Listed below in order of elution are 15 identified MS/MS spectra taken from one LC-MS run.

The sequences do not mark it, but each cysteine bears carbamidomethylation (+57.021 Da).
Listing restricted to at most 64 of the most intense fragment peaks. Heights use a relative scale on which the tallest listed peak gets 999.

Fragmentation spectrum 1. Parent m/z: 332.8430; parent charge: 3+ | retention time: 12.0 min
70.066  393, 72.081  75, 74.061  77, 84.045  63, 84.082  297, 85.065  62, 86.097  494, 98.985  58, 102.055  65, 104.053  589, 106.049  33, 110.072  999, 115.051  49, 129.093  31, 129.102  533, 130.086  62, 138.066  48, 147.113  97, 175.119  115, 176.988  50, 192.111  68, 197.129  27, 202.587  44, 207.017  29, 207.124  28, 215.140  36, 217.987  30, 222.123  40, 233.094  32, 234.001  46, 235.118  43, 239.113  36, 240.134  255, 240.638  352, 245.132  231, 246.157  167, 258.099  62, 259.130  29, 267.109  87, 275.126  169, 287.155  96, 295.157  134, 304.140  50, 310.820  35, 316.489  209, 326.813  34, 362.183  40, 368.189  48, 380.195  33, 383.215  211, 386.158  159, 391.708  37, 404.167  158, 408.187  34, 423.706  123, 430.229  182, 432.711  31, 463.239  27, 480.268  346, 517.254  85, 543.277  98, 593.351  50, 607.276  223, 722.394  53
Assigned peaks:
y1 +R 175.119
y2 +A 246.157
y3 +H 383.215
y3^2 192.111
y4 +P 480.268
y4^2 240.638
y5 +I 593.351
y6 +E 722.394
y7^2 +H 430.229
y7^3 287.155
b2 +HH 275.126
b2^2 138.066
b3 +E 404.167
b3^2 202.587
b4 +I 517.254
b4^2 259.130
y4-NH3 463.239
b3-H2O 386.158
int. PH-CO 207.124
int. PH 235.118
int. HE-CO 239.113
int. HE 267.109
int. HEI-H2O 362.183
int. HEI 380.195
imm(P) 70.066
imm(E-H2O) 84.045
imm(L/I) 86.097
imm(E) 102.055
imm(H) 110.072
Interpretation: HHEIPHAR (prob. 99%)
Formula: C43H65N17O11
Share of listed intensity explained: 55%
Cleavages seen: 7 of 7
Protein: glucuronosyltransferase (WBGene00114906, A0A2A6CIW2)
Taxon: Pristionchus pacificus

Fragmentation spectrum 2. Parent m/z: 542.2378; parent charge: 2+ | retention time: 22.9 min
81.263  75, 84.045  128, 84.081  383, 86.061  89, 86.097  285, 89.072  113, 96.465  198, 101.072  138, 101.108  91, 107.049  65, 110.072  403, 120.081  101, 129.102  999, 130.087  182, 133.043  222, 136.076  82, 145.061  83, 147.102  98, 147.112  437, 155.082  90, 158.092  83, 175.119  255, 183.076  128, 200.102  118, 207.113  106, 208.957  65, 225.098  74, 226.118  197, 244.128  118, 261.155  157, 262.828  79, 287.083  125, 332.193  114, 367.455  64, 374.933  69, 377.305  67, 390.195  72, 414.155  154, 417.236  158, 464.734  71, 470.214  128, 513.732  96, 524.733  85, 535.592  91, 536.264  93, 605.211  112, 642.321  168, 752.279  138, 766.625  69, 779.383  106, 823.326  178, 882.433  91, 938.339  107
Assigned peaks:
y1 +K 147.112
y2 +N 261.155
y3 +A 332.193
y5 +YF 642.321
y6 +H 779.383
y6^2 390.195
y7^2 +C 470.214
y8^2 +S 513.732
b2 +GS 145.061
b5 +CHY 605.211
b6 +F 752.279
b7 +A 823.326
y1-H2O 129.102
y1-NH3 130.087
y2-NH3 244.128
b3-H2O 287.083
imm(K-NH3) 84.081
imm(K) 101.108
imm(H) 110.072
imm(F) 120.081
imm(C(cam)) 133.043
imm(Y) 136.076
Interpretation: GSCHYFANK (prob. 99%)
Formula: C47H66N14O14S
Share of listed intensity explained: 56%
Cleavages seen: 8 of 8

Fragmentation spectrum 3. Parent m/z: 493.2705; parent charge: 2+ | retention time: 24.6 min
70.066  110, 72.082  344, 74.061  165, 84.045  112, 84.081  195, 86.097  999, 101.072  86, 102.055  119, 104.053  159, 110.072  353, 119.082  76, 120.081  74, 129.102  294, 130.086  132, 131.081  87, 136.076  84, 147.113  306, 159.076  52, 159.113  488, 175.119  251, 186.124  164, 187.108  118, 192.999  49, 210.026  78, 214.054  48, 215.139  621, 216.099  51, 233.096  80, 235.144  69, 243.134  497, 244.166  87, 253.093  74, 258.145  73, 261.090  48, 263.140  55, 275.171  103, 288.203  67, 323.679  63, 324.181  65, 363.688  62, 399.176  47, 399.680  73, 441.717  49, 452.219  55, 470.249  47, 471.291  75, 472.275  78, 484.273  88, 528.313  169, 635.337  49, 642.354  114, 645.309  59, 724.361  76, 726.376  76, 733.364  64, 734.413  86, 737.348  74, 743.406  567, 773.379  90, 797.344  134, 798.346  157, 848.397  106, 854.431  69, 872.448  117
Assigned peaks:
y1 +K 147.113
y2 +Q 275.171
y4 +PV 471.291
y5 +G 528.313
y6 +N 642.354
y7 +T 743.406
y8 +E 872.448
b2 +LE 243.134
y1-H2O 129.102
y1-NH3 130.086
y2-NH3 258.145
y7-NH3 726.376
y7-NH3^2 363.688
y8-H2O 854.431
a2 215.139
int. TN 216.099
imm(P) 70.066
imm(V) 72.082
imm(T) 74.061
imm(E-H2O) 84.045
imm(K-NH3) 84.081
imm(L/I) 86.097
imm(Q) 101.072
imm(E) 102.055
Interpretation: LETNGPVQK (prob. 99%)
Formula: C42H72N12O15
Share of listed intensity explained: 58%
Cleavages seen: 7 of 8
Protein: AP complex subunit beta (WBGene00091984, A0A2A6BQS7)
Taxon: Pristionchus pacificus

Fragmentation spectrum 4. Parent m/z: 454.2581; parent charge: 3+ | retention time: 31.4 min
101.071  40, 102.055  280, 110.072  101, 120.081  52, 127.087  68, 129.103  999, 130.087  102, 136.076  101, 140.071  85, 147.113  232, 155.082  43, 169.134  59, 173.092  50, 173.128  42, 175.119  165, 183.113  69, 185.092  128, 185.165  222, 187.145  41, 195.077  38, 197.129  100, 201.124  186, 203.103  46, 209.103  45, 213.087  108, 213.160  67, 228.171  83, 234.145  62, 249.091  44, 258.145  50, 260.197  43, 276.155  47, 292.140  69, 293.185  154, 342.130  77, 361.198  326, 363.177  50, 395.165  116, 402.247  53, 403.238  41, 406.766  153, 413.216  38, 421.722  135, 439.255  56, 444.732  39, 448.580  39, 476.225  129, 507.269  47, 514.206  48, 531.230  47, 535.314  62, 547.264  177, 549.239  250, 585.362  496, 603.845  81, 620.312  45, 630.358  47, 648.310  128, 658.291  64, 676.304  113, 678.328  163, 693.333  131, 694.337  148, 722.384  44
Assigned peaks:
y1 +K 147.113
y2 +E 276.155
y5 +PVI 585.362
y5^2 293.185
y7^2 +VK 406.766
y10^2 +AAD 535.314
y11^2 +H 603.845
b2 +GP 155.082
b3 +H 292.140
b4 +A 363.177
b6 +AD 549.239
b7 +V 648.310
y1-H2O 129.103
y1-NH3 130.087
y2-H2O 258.145
b6-H2O 531.230
a2 127.087
a7 620.312
precursor-NH3^3 448.580
int. HAAD 395.165
int. PVIE 439.255
imm(E) 102.055
imm(H) 110.072
Interpretation: GPHAADVKPVIEK (prob. 99%)
Formula: C61H101N17O18
Share of listed intensity explained: 50%
Cleavages seen: 8 of 12
Protein: Calponin-homology (CH) domain-containing protein (WBGene00089718, A0A8R1Y4E6)
Taxon: Pristionchus pacificus

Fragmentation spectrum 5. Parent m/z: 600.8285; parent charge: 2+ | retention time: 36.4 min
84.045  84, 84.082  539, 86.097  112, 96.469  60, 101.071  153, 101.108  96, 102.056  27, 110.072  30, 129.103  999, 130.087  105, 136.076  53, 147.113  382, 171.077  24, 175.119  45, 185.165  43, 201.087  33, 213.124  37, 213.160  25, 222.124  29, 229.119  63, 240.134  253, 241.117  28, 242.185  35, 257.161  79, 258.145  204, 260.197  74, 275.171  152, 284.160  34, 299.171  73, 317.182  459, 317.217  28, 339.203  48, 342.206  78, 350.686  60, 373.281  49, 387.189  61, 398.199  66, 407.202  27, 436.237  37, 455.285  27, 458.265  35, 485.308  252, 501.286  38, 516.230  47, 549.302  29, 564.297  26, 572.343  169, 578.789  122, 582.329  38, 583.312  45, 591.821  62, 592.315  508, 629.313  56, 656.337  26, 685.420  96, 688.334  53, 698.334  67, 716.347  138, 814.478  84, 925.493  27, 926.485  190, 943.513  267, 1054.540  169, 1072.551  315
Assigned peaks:
y1 +K 147.113
y2 +Q 275.171
y4 +PL 485.308
y5 +S 572.343
y6 +L 685.420
y8 +EE 943.513
y9 +E 1072.551
b2 +KE 258.145
b3 +E 387.189
b4 +E 516.230
b5 +L 629.313
b6 +S 716.347
b7^2 +P 407.202
b8 +L 926.485
b9 +Q 1054.540
y1-H2O 129.103
y1-NH3 130.087
y2-H2O 257.161
y8-H2O 925.493
b2-H2O 240.134
b2-NH3 241.117
b6-H2O 698.334
b7-H2O^2 398.199
a1 101.108
precursor-H2O^2 591.821
precursor-NH3^2 592.315
int. PLQ 339.203
imm(E-H2O) 84.045
imm(K-NH3) 84.082
imm(L/I) 86.097
imm(Q) 101.071
imm(E) 102.056
Interpretation: KEEELSPLQK (prob. 99%)
Formula: C52H89N13O19
Share of listed intensity explained: 75%
Cleavages seen: 9 of 9

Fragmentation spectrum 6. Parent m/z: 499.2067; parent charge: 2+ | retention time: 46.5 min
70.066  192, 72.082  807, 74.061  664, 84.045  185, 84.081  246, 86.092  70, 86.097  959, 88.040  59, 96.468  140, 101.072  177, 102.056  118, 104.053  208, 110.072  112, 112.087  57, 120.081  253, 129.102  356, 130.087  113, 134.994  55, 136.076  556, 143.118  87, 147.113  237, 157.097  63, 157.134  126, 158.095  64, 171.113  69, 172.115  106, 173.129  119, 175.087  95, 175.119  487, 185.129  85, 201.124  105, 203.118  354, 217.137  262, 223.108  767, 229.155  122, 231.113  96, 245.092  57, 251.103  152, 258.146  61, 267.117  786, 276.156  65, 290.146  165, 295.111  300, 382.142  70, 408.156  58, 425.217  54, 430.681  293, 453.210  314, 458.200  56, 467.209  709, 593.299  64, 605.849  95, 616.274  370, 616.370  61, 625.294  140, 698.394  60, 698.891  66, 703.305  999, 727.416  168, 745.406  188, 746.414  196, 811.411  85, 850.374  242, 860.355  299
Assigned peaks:
y1 +R 175.119
y2 +D 290.146
y3 +Y 453.210
y4 +Y 616.274
y5 +S 703.305
y6 +F 850.374
b2 +M[Oxidation]F 295.111
b3 +S 382.142
y1-NH3 158.095
b2-CH4SO 231.113
a2 267.117
precursor-CH4SO^2 467.209
imm(D) 88.040
imm(M) 104.053
imm(R-NH3) 112.087
imm(F) 120.081
imm(Y) 136.076
Interpretation: M[Oxidation]FSYYDR (prob. 99%)
Formula: C45H60N10O14S
Share of listed intensity explained: 39%
Cleavages seen: 6 of 6
Protein: Clathrin heavy chain (WBGene00272192, A0A2A6BAN3)
Taxon: Pristionchus pacificus

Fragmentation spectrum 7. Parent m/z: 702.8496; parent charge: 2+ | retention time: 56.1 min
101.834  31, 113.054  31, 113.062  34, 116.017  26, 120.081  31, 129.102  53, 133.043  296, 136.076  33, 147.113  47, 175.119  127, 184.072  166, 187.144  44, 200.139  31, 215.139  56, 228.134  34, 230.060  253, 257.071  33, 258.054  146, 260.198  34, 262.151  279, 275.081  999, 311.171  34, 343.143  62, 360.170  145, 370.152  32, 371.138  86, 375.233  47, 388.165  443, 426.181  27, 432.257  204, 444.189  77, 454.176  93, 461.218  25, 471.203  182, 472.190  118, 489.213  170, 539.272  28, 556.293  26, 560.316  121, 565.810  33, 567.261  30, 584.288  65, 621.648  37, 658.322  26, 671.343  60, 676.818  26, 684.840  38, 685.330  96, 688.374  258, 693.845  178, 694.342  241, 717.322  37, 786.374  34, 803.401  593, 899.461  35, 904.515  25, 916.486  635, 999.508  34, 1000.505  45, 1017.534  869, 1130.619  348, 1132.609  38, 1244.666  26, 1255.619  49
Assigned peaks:
y1 +R 175.119
y2 +S 262.151
y3 +I 375.233
y4 +G 432.257
y5 +Q 560.316
y6 +Q 688.374
y7 +D 803.401
y8 +L 916.486
y9 +T 1017.534
y10 +L 1130.619
y10^2 565.810
y11 +N 1244.666
b2 +CN 275.081
b3 +L 388.165
b4 +T 489.213
b6 +LD 717.322
y6-NH3 671.343
y7-NH3 786.374
y8-NH3 899.461
y9-NH3 1000.505
b2-H2O 257.071
b2-NH3 258.054
b3-H2O 370.152
b3-NH3 371.138
b4-H2O 471.203
b4-NH3 472.190
b5-H2O 584.288
a1 133.043
a3 360.170
a4 461.218
precursor-H2O^2 693.845
precursor-NH3^2 694.342
int. LT-CO 187.144
int. NL-CO 200.139
int. LT 215.139
int. NL 228.134
Interpretation: CNLTLDQQGISR (prob. 99%)
Formula: C56H97N19O21S
Share of listed intensity explained: 83%
Cleavages seen: 11 of 11
Protein: Myo-1 (WBGene00117765, A0A2A6B5H4)
Taxon: Pristionchus pacificus

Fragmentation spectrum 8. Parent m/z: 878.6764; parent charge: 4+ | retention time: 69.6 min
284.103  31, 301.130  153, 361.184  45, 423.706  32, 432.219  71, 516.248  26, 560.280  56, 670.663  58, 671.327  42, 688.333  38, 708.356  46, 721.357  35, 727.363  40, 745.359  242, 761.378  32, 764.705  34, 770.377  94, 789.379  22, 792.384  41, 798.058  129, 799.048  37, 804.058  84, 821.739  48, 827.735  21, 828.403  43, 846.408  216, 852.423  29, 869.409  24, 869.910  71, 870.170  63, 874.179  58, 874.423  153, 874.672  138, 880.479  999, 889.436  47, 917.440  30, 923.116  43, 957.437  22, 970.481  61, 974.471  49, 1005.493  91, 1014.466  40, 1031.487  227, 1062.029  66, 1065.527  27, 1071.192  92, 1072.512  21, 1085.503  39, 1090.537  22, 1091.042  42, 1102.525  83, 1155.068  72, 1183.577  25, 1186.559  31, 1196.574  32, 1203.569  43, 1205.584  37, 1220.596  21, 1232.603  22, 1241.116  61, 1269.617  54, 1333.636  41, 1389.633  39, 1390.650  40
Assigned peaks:
y3 +EGR 361.184
y4 +A 432.219
y5 +Q 560.280
y6 +Q 688.333
y7 +G 745.359
y8 +T 846.408
y8^2 423.706
y9 +Q 974.471
y10 +G 1031.487
y10^2 516.248
y11 +A 1102.525
y12 +T 1203.569
y14 +GE 1389.633
y24^2 1220.596
y31^3 1071.192
b2 +YH 301.130
b13^2 721.357
b18^2 1005.493
b18^3 670.663
b19^2 +I 1062.029
b19^3 708.356
b20^2 +G 1090.537
b20^3 727.363
b21^2 +E 1155.068
b21^3 770.377
b22^2 +T 1205.584
b22^3 804.058
b23^2 +A 1241.116
b23^3 827.735
b24^2 +G 1269.617
b25^2 +Q 1333.636
b25^3 889.436
b26^3 +T 923.116
y8-H2O 828.403
y9-NH3 957.437
y10-NH3 1014.466
y11-NH3 1085.503
y12-NH3 1186.559
y23-NH3^2 1183.577
b22-H2O^2 1196.574
b23-NH3^2 1232.603
precursor-H2O^4 874.179
precursor-NH3^4 874.423
precursor-NH3^4+i 874.672
b20^2+i 1091.042
Interpretation: YHTYDLAAHGGVRPPCTLIGETAGQTGQQAEGR (prob. 99%)
Formula: C149H231N47O50S
Share of listed intensity explained: 63%
Cleavages seen: 16 of 32
Protein: Uncharacterized protein (WBGene00112493, A0A2A6CCT5)
Taxon: Pristionchus pacificus

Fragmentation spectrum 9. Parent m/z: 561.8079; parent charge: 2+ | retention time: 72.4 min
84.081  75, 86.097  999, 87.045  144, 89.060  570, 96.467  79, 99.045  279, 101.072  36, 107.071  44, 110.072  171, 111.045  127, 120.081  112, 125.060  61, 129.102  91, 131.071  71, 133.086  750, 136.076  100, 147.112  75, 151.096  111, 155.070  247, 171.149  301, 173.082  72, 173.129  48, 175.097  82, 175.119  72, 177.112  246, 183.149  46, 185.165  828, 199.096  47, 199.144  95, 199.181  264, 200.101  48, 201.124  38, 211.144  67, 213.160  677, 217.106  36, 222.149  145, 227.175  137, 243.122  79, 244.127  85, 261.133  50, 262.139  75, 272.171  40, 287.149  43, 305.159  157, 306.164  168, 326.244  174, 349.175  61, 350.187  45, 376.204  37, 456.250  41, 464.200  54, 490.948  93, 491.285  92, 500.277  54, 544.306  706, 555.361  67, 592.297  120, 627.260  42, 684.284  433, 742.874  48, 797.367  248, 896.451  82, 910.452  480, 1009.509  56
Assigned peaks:
y1 +K 147.112
y2 +D 262.139
y3 +S 349.175
y4 +D 464.200
y5 +Y 627.260
y6 +G 684.284
y7 +I 797.367
y8 +L 910.452
b2 +LV 213.160
b3 +L 326.244
y1-H2O 129.102
y2-H2O 244.127
a2 185.165
imm(K-NH3) 84.081
imm(L/I) 86.097
imm(Y) 136.076
Interpretation: LVLIGYDSDK (prob. 99%)
Formula: C51H83N11O17
Share of listed intensity explained: 41%
Cleavages seen: 8 of 9
Protein: C-type lectin (WBGene00104126, A0A2A6CIB2)
Taxon: Pristionchus pacificus

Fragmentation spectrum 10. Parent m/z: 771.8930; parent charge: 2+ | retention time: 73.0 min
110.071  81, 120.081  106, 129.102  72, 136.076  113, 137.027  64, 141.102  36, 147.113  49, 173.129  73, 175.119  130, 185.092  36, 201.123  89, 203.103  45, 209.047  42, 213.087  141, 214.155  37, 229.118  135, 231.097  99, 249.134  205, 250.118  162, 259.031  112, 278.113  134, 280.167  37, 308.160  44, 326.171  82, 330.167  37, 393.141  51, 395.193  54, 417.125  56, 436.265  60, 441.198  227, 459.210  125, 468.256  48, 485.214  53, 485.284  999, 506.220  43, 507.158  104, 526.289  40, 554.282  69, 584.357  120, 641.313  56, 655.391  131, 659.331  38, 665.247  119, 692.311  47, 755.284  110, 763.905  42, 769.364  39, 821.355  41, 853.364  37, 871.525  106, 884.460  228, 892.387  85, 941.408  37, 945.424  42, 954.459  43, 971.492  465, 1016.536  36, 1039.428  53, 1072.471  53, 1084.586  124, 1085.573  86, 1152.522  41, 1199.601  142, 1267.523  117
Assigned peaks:
y1 +R 175.119
y4 +PNV 485.284
y5 +V 584.357
y6 +A 655.391
y8 +ND 884.460
y9 +S 971.492
y10 +L 1084.586
y11 +D 1199.601
b2 +ET 231.097
b4 +LD 459.210
b6 +LS 659.331
y4-NH3 468.256
y9-NH3 954.459
b2-H2O 213.087
b3-H2O 326.171
b4-H2O 441.198
b5-H2O 554.282
b6-H2O 641.313
a2 203.103
int. LS-CO 173.129
int. LS 201.123
int. LD 229.118
int. TLD 330.167
Interpretation: ETLDLSNDAVPNVR (prob. 99%)
Formula: C64H107N19O25
Share of listed intensity explained: 56%
Cleavages seen: 9 of 13
Protein: Ppfr-1 (WBGene00098820, A0A2A6CCN1)
Taxon: Pristionchus pacificus
Likely also present: NYDLM[Oxidation]AEWESDR, charge 2, m/z 772.82; its peaks: b2 278.113, b3 393.141, y4 506.220, y7 892.387, b8 1039.428, y10 1267.523

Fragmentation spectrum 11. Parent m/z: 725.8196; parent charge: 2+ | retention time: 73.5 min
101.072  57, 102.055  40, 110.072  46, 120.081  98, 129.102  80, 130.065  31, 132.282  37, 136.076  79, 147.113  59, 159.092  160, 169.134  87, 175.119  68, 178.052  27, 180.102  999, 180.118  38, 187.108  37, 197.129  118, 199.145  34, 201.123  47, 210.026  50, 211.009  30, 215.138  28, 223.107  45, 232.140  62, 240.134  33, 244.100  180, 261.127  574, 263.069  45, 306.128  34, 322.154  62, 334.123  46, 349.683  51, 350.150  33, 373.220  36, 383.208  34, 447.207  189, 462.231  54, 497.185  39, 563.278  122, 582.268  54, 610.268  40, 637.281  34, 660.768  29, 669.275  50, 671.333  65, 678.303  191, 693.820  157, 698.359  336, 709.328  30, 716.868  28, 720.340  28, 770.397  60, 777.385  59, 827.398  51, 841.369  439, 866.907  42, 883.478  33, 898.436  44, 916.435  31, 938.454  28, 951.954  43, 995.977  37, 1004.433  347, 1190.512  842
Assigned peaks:
y1 +R 175.119
y2 +G 232.140
y4 +TE 462.231
y5 +T 563.278
y6 +D 678.303
y7 +Y 841.369
y8 +Y 1004.433
y9 +W 1190.512
y10^2 +M[Oxidation] 669.275
b2 +LM[Oxidation] 261.127
b3 +W 447.207
b4 +Y 610.268
y10-CH4SO^2 637.281
y10-NH3^2 660.768
b2-CH4SO 197.129
b3-CH4SO 383.208
precursor-CH4SO^2 693.820
int. M[Oxidation]W-CO 306.128
int. WY-CO 322.154
int. M[Oxidation]W 334.123
int. WY 350.150
int. M[Oxidation]WY 497.185
imm(E) 102.055
imm(Y) 136.076
imm(W) 159.092
Interpretation: LM[Oxidation]WYYDTTEGR (prob. 99%)
Formula: C65H91N15O21S
Share of listed intensity explained: 55%
Cleavages seen: 9 of 10
Protein: Mig-6 (WBGene00097611, A0A2A6CGP6)
Taxon: Pristionchus pacificus

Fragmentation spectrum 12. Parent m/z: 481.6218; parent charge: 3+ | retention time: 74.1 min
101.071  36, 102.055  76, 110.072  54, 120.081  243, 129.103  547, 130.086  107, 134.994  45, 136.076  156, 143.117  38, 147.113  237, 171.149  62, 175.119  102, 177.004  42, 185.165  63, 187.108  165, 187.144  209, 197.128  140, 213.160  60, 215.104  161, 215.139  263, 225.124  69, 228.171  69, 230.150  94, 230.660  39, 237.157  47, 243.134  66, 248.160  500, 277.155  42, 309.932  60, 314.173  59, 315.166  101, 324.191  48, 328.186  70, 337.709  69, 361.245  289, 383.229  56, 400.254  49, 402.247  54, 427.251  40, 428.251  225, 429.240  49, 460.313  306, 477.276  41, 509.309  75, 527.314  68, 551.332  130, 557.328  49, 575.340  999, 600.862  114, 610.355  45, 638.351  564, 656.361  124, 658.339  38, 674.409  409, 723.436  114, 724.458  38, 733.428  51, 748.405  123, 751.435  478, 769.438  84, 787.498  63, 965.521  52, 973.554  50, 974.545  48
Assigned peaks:
y1 +K 147.113
y2 +T 248.160
y3 +I 361.245
y4 +V 460.313
y4^2 230.660
y5 +D 575.340
y6 +V 674.409
y6^2 337.709
y7 +I 787.498
y9 +GE 973.554
y10^2 +K 551.332
y11^2 +V 600.862
b2 +EL 243.134
b5 +VKG 527.314
b6 +E 656.361
b7 +I 769.438
y1-H2O 129.103
y1-NH3 130.086
y2-H2O 230.150
y5-H2O 557.328
b2-H2O 225.124
b3-H2O 324.191
b5-H2O 509.309
b6-H2O 638.351
b7-H2O 751.435
b9-H2O 965.521
a1 102.055
a2 215.139
int. LV-CO 185.165
int. VD-CO 187.108
int. LV 213.160
int. VD 215.104
int. VK 228.171
int. VDV 314.173
int. KGE 315.166
int. IVD 328.186
int. KGEI 428.251
Interpretation: ELVKGEIVDVITK (prob. 99%)
Formula: C65H115N15O21
Share of listed intensity explained: 77%
Cleavages seen: 11 of 12
Protein: Delta(3,5)-Delta(2,4)-dienoyl-CoA isomerase, mitochondrial (WBGene00112157, A0A2A6B6E9)
Taxon: Pristionchus pacificus

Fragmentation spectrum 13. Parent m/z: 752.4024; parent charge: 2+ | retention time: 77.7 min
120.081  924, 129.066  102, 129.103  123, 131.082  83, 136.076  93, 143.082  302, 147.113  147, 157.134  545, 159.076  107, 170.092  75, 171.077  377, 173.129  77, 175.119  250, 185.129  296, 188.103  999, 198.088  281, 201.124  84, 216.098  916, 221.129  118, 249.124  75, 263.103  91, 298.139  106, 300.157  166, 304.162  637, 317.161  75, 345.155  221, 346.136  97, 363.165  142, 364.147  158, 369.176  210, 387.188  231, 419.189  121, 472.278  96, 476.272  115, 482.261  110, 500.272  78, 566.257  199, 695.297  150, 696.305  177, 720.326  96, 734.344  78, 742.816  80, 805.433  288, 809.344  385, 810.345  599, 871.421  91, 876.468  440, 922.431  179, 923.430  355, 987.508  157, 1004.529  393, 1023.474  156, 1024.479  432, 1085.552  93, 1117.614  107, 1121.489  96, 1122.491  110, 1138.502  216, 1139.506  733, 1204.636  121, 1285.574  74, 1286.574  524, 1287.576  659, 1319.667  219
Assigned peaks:
y1 +K 147.113
y4 +TEV 476.272
y7 +SLE 805.433
y8 +A 876.468
y9 +Q 1004.529
y10 +L 1117.614
y11 +S 1204.636
y12 +D 1319.667
b2 +AI 185.129
b3 +D 300.157
b4 +S 387.188
b5 +L 500.272
y1-H2O 129.103
y9-NH3 987.508
b4-H2O 369.176
b5-H2O 482.261
a2 157.134
a5 472.278
Interpretation: AIDSLQASLETEVK (prob. 99%)
Formula: C64H110N16O25
Share of listed intensity explained: 24%
Cleavages seen: 8 of 13
Protein: Myo-1 (WBGene00117765, A0A2A6B5H4)
Taxon: Pristionchus pacificus
Likely also present: NTFDTLNEFDER, charge 2, m/z 750.83; its peaks: y1 175.119, b2 216.098, y2 304.162, b3 363.165, y3 419.189, y4 566.257, y5 695.297, y6 809.344, y7 922.431, y8 1023.474, y9 1138.502, y10 1285.574

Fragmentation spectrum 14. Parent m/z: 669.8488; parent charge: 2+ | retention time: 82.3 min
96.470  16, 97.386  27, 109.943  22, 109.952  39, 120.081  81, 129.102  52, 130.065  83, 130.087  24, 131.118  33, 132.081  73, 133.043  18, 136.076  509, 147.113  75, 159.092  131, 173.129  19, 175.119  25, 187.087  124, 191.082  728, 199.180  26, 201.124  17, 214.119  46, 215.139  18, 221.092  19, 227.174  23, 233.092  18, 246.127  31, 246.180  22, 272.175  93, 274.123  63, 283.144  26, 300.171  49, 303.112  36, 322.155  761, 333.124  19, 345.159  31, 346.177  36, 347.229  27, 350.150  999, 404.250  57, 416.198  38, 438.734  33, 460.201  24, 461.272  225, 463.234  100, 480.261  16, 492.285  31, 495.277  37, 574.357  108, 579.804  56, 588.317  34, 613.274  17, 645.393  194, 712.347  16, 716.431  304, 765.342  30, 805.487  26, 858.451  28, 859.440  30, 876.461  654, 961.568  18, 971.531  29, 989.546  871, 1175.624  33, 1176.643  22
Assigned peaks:
y1 +K 147.113
y2 +V 246.180
y3 +T 347.229
y4 +G 404.250
y5 +G 461.272
y6 +I 574.357
y7 +A 645.393
y8 +A 716.431
y9 +C 876.461
y9^2 438.734
y10 +L 989.546
y10^2 495.277
y11 +W 1175.624
y11^2 588.317
b2 +YW 350.150
b3 +L 463.234
b6 +CAA 765.342
y1-H2O 129.102
y1-NH3 130.087
y9-H2O 858.451
y9-NH3 859.440
y10-H2O 971.531
y11-NH3^2 579.804
a2 322.155
int. TV-CO 173.129
int. TV 201.124
int. LC-CO 246.127
int. WL-CO 272.175
int. LC 274.123
int. WL 300.171
int. CAA 303.112
int. LCA 345.159
int. LCAA 416.198
int. WLC 460.201
imm(C(cam)) 133.043
imm(Y) 136.076
imm(W) 159.092
Interpretation: YWLCAAIGGTVK (prob. 99%)
Formula: C62H95N15O16S
Share of listed intensity explained: 78%
Cleavages seen: 11 of 11
Protein: Small ribosomal subunit protein RACK1 (WBGene00096829, A0A8R1Y7N3)
Taxon: Pristionchus pacificus

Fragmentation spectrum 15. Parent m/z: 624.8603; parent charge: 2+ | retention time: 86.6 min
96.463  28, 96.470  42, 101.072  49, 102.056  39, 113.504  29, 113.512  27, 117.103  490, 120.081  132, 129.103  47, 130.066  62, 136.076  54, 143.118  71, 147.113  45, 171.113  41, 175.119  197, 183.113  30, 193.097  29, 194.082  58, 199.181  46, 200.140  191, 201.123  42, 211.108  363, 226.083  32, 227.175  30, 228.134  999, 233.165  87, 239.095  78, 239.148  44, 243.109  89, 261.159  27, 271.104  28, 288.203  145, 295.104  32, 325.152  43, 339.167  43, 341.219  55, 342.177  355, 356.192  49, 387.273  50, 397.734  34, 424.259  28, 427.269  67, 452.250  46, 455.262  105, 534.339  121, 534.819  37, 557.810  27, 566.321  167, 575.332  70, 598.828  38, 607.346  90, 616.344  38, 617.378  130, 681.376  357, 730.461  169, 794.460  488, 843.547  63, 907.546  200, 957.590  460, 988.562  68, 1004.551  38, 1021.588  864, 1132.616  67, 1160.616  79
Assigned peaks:
y1 +R 175.119
y2 +I 288.203
y3 +V 387.273
y4 +F 534.339
y5 +M[Oxidation] 681.376
y6 +I 794.460
y6^2 397.734
y7 +L 907.546
y8 +N 1021.588
y9^2 +Q 575.332
b2 +VQ 228.134
b3 +N 342.177
b4 +L 455.262
y5-CH4SO 617.378
y6-CH4SO 730.461
y7-CH4SO 843.547
y8-CH4SO 957.590
y9-NH3 1132.616
b2-NH3 211.108
b3-NH3 325.152
a2 200.140
a4 427.269
precursor-NH3^2 616.344
int. LI-CO 199.181
int. LI 227.175
int. QN 243.109
int. NLI 341.219
int. QNL 356.192
imm(Q) 101.072
imm(F) 120.081
Interpretation: VQNLIM[Oxidation]FVIR (prob. 99%)
Formula: C57H97N15O14S
Share of listed intensity explained: 74%
Cleavages seen: 9 of 9
Protein: Coatomer subunit beta (WBGene00273962, A0A2A6B6E3)
Taxon: Pristionchus pacificus

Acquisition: Species listed for the study: Caenorhabditis briggsae and Pristionchus pacificus. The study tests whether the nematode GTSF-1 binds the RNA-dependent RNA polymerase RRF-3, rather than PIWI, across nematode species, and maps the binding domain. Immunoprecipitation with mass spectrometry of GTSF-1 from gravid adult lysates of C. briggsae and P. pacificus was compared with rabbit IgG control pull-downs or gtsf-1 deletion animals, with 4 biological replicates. Sample conditions: material: whole animals (gravid adults); genotype: wild type; treatment: IgG control (rabbit IgG); time: adult; extract: immunoprecipitation. Peptides were produced with trypsin as the protease. Acquired on Q Exactive Plus with HCD.